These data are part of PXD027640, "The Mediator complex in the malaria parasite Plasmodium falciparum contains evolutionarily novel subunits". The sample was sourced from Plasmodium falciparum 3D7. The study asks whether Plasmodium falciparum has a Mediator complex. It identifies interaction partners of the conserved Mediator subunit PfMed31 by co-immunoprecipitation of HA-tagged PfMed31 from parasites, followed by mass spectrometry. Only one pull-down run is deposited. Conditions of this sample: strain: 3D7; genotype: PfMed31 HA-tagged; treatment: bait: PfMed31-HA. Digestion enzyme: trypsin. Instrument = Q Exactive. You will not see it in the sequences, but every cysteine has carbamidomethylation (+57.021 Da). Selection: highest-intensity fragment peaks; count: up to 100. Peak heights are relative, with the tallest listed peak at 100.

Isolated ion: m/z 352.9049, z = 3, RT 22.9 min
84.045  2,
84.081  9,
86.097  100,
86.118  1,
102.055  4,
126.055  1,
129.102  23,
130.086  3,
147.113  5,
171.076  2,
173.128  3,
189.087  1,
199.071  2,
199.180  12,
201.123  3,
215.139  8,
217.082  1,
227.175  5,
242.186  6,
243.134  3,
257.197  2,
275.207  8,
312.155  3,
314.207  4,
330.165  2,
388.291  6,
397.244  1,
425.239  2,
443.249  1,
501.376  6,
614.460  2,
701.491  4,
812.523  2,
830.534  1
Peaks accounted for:
| m/z | ion |
|---|---|
| 147.113 | y1 |
| 275.207 | y2 |
| 388.291 | y3 |
| 501.376 | y4 |
| 614.460 | y5 |
| 701.491 | y6 |
| 830.534 | y7 |
| 227.175 | b2 |
| 443.249 | b4 |
| 129.102 | y1-H2O |
| 130.086 | y1-NH3 |
| 257.197 | y2-H2O |
| 812.523 | y7-H2O |
| 425.239 | b4-H2O |
| 199.180 | a2 |
| 173.128 | internal SI-CO |
| 189.087 | internal ES-CO |
| 199.071 | internal ES-H2O |
| 201.123 | internal SI |
| 215.139 | internal LE-CO |
| 217.082 | internal ES |
| 242.186 | internal LK |
| 243.134 | internal LE |
| 312.155 | internal LES-H2O |
| 314.207 | internal SII |
| 330.165 | internal LES |
| 84.045 | imm E-H2O |
| 84.081 | imm K-NH3 |
| 86.097 | imm L/I |
| 102.055 | imm E |
Best match: LLESIILKK
How sure: 99%
Calculated mass: 1055.6954 Da
Precursor mass error: -2.4 ppm
Explained intensity: 98%
From protein: High molecular weight rhoptry protein 2 (RhopH2, C0H571)
Position in protein: 957-965
Organism: Plasmodium falciparum
Precursor neutral mass: 1055.693 Da
Stretches of unproven order: none